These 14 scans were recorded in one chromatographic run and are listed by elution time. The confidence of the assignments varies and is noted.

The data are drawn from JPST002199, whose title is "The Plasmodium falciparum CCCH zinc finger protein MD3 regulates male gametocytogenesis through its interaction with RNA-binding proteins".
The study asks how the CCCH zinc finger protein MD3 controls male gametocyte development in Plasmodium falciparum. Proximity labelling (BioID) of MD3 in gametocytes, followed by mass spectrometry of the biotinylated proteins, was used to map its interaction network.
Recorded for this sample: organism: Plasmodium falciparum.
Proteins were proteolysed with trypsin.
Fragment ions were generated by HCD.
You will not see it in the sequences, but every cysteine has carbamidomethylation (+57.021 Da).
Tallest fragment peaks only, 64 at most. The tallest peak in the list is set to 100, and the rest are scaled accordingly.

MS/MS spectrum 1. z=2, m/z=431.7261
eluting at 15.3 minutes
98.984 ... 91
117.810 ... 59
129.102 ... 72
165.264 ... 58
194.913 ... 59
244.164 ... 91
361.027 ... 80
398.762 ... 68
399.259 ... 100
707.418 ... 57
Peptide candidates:
- KTTQCPK 0.35
Peak assignments: y2 at 244.164, y1-H2O at 129.102

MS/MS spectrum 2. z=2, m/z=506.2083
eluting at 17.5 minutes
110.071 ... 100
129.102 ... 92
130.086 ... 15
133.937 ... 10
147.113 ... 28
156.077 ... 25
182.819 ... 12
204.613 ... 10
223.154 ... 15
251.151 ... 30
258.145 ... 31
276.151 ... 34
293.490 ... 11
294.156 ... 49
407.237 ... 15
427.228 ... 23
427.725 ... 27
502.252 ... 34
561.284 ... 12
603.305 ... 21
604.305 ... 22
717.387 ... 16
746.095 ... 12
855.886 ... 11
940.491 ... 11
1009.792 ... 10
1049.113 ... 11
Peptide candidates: none found

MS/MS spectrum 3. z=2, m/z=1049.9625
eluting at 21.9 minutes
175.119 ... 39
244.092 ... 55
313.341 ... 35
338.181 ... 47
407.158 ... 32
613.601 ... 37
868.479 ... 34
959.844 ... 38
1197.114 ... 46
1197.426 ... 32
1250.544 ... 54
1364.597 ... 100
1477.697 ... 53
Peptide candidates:
- NEYNTINDNNNNNNIYR 0.90
Calculated mass: 2097.9100 Da
Mass error: +0.2 ppm
Matched intensity: 63%
Peak assignments: y1 at 175.119, y2 at 338.181, y10 at 1250.544, y11 at 1364.597, y12 at 1477.697, b2 at 244.092, b3 at 407.158

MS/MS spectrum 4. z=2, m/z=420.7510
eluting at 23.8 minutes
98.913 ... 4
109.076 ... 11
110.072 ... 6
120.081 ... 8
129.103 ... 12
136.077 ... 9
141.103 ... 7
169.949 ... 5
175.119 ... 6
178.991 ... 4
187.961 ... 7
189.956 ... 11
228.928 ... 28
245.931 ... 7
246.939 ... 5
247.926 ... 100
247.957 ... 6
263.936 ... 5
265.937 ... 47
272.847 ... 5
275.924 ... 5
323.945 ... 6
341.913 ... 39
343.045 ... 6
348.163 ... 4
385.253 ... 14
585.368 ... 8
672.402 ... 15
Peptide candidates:
- APSSLPLR 0.85
Calculated mass: 839.4865 Da
Mass error: +1.1 ppm
Matched intensity: 13%
Peak assignments: y1 at 175.119, y3 at 385.253, y5 at 585.368, y6 at 672.402, a2 at 141.103

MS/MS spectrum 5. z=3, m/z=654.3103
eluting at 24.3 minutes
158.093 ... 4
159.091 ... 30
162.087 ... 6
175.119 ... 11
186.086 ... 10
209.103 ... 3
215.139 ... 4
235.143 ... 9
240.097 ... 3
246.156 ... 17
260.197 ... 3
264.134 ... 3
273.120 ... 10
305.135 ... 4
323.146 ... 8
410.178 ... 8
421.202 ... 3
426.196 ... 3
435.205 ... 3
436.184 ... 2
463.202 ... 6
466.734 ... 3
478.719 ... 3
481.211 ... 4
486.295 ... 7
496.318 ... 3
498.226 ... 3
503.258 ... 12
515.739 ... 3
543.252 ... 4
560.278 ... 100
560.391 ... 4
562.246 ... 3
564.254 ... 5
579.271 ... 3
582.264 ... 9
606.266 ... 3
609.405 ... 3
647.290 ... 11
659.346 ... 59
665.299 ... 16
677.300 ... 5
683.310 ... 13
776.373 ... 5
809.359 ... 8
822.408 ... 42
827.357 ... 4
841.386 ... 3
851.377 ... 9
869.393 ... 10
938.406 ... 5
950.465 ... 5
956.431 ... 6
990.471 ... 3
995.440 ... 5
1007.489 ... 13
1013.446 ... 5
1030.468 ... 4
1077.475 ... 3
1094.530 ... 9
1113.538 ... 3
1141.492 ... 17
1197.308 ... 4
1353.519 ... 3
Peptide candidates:
- (-17.03)-QQTQHAVEGDCDIHVLK 0.65
Peak assignments: y2 at 260.197, y4 at 496.318, y5 at 609.405, b2 at 240.097, b5 at 606.266, b6 at 677.300, b7 at 776.373, b10 at 1077.475, b15²⁺ at 851.377

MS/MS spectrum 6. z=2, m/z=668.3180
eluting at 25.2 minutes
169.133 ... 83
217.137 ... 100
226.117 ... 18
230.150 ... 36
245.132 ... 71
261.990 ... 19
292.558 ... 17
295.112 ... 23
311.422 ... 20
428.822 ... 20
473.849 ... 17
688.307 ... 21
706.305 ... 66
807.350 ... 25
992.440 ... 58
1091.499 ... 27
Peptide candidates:
- IMVANTPMDTDK 0.90
Calculated mass: 1334.6210 Da
Mass error: +0.3 ppm
Matched intensity: 59%
Peak assignments: y6 at 706.305, y7 at 807.350, y9 at 992.440, y10 at 1091.499, b2 at 245.132, y6-H2O at 688.307, a2 at 217.137

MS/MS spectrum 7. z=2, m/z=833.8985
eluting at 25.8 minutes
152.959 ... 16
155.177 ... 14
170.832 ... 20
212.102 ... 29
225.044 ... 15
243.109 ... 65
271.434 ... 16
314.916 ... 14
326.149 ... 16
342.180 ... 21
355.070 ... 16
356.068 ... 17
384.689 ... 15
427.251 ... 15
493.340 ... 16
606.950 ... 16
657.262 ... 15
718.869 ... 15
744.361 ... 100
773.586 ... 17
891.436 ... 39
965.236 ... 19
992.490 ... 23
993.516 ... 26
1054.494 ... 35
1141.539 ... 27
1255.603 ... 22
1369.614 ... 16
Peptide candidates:
- LSPNNSYFPNTQER 0.90
Calculated mass: 1665.7747 Da
Mass error: +4.6 ppm
Matched intensity: 35%
Peak assignments: y6 at 744.361, y7 at 891.436, y8 at 1054.494, y9 at 1141.539, y11 at 1369.614, internal PNN at 326.149

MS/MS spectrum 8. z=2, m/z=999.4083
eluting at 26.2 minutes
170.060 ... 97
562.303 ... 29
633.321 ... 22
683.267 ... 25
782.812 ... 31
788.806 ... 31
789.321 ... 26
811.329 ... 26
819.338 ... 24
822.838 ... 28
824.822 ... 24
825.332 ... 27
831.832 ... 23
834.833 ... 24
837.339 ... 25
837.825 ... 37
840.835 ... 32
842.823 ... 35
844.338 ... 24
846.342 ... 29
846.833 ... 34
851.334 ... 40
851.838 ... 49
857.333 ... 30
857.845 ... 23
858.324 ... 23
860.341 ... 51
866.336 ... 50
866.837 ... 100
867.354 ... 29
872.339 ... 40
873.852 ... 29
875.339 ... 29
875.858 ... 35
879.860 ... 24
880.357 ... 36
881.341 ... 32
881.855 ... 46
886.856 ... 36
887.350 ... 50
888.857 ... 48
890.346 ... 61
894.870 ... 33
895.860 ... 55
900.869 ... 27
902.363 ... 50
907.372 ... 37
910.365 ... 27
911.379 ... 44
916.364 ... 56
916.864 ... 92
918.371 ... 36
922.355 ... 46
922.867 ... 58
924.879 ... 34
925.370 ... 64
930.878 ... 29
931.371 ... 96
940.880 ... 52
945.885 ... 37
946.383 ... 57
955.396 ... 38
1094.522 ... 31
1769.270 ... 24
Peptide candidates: no peptide assigned

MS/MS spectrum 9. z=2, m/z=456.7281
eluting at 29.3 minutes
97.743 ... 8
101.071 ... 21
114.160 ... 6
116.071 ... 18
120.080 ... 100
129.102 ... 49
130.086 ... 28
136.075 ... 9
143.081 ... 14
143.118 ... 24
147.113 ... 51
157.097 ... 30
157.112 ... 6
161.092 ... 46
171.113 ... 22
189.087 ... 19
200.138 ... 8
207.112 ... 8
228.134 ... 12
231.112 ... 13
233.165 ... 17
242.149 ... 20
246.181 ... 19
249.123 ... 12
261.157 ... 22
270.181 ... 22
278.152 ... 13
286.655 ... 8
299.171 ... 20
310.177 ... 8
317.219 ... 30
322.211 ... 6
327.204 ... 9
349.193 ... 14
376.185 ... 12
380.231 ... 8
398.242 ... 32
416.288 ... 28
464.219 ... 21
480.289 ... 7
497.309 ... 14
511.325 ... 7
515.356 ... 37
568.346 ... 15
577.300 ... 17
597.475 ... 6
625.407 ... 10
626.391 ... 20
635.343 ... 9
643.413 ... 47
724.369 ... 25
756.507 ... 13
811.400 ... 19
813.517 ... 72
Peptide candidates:
- TSFIDAMK 0.99
Calculated mass: 911.4423 Da
Mass error: -0.7 ppm
Matched intensity: 37%
Peak assignments: y1 at 147.113, y2 at 278.152, y3 at 349.193, y4 at 464.219, y5 at 577.300, y6 at 724.369, y7 at 811.400, b2 at 189.087, y1-H2O at 129.102, y1-NH3 at 130.086, a2 at 161.092, internal FID at 376.185, F immonium at 120.080
Probably mixed in: VGLQVVAVK (2+), giving b2 at 157.097, y2 at 246.181, b3 at 270.181, y3 at 317.219, b4 at 398.242, y4 at 416.288, b5 at 497.309, y5 at 515.356, y6 at 643.413, y8 at 813.517

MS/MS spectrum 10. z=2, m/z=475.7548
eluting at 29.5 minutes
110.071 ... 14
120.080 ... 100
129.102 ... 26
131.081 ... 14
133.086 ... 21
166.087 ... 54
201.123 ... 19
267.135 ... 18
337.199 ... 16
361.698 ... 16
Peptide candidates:
- KEPAM(+15.99)IVF 0.50
Peak assignments: y1 at 166.087, F immonium at 120.080

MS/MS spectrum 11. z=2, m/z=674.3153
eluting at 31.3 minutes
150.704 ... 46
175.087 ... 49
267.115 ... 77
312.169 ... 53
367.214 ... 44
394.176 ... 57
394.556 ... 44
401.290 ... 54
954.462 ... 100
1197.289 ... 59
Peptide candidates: none found

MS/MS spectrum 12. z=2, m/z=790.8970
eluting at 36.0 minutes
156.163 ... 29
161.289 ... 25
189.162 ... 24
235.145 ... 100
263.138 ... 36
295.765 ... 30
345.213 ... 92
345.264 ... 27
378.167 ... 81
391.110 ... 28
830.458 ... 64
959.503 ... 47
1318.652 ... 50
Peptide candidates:
- YVDMIESGIIDPTK 0.90
Calculated mass: 1579.7804 Da
Mass error: -0.6 ppm
Matched intensity: 74%
Peak assignments: y3 at 345.213, y8 at 830.458, y9 at 959.503, y12 at 1318.652, b2 at 263.138, b3 at 378.167, a2 at 235.145

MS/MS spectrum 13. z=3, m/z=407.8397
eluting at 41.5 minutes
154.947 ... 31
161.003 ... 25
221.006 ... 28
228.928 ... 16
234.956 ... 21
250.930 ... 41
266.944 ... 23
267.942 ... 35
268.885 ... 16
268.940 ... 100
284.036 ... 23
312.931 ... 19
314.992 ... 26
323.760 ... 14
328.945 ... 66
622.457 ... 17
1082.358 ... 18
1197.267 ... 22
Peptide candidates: unassigned

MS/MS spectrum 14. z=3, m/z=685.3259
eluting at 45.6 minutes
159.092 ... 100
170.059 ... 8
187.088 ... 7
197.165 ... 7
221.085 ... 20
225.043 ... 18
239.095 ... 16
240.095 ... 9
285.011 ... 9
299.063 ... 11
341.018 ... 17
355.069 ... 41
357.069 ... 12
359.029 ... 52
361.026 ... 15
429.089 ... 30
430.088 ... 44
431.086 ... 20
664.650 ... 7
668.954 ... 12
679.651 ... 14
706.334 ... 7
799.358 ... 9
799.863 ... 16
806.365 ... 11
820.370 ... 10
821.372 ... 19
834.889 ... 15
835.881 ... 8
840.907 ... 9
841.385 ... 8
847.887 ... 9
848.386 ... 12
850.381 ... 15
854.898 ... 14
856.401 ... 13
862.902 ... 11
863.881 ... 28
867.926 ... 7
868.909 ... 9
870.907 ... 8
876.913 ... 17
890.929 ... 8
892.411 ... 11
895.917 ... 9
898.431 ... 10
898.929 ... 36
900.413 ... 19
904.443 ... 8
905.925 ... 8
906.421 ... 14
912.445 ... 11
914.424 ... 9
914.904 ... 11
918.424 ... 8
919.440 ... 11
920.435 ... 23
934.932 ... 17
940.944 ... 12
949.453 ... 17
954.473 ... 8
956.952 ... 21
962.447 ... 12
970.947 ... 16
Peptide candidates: no confident match